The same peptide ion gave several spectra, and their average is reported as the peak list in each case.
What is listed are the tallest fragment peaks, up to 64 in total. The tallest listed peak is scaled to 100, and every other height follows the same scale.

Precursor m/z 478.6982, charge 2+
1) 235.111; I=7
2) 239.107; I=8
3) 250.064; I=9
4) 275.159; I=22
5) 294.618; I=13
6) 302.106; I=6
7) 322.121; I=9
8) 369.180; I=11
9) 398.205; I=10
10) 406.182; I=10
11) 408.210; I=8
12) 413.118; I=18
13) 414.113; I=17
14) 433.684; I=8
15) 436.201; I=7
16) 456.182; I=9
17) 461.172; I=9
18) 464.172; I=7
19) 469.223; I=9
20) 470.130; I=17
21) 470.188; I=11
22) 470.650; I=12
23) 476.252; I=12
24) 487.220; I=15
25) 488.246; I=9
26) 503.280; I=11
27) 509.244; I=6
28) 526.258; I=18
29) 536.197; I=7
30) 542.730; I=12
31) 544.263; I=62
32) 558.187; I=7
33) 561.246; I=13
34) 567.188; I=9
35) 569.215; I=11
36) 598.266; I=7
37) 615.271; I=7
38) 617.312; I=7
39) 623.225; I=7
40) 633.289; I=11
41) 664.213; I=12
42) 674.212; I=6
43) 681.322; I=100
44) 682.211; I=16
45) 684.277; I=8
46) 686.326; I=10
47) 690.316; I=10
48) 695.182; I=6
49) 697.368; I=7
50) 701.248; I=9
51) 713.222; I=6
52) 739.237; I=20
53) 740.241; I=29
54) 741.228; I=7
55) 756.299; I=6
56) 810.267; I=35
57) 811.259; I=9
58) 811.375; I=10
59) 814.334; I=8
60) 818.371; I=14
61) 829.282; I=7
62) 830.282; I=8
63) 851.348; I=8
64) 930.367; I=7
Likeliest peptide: DC[Carbamidomethyl]HGPDGAK, probability 99%
PTMs: carbamidomethylation on C2
Monoisotopic mass: 955.3818 Da
Backbone bonds with an ion: 7 of 8
Residues whose order the peaks leave open: D1-C2
Ions assigned:
413.118: b3
469.223: y5-H2O
470.130: b4
526.258: y6-H2O
544.263: y6
567.188: b5
664.213: b6-H2O
681.322: y7
682.211: b6
739.237: b7
810.267: b8
811.259: b8 iso1

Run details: Sample source (organism): Zea mays. For these spectra the fragmentation method was CID.